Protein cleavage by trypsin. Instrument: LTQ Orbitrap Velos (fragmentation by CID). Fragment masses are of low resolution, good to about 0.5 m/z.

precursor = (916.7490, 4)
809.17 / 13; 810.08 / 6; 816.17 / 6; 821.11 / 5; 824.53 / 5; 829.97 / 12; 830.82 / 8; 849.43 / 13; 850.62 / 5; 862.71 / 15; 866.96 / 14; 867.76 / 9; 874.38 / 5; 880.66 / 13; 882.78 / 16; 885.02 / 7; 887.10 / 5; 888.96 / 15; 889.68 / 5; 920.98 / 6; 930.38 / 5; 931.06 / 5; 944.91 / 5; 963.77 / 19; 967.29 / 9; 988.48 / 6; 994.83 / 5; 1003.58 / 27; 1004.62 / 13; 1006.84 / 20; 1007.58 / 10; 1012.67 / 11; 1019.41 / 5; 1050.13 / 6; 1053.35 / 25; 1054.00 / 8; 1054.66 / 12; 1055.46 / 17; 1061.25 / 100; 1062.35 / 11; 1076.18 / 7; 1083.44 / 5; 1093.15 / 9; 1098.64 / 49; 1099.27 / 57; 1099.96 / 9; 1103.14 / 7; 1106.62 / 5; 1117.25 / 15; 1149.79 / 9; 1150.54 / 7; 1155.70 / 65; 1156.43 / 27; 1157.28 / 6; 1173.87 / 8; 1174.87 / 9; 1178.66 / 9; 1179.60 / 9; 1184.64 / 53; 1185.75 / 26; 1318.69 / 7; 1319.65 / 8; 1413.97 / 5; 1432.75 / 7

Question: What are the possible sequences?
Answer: ISGLIYEETRGVLKVFLENVIRDAVTYTEHAK (high, 99%)

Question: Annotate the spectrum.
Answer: 809.17 y14++; 829.97 b15++; 849.43 y7+; 850.62 y7+ M+1; 882.78 b23+++; 963.77 y25+++; 988.48 b9-H2O+; 1003.58 y17++; 1019.41 y9+; 1053.35 y18++; 1061.25 b28+++ or y27+++; 1098.64 y28+++; 1117.25 y19++; 1155.70 y30+++; 1173.87 y20++; 1184.64 y31+++; 1318.69 b12+

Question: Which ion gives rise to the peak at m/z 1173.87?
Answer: The peak at m/z 1173.87 is assigned to y20++, which represents the last 20 residues (LKVFLENVIRDAVTYTEHAK), charge 2+.

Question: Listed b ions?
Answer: b12, b15 and b23.

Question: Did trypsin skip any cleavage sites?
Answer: 3 left uncut: after R10, K14 and R22.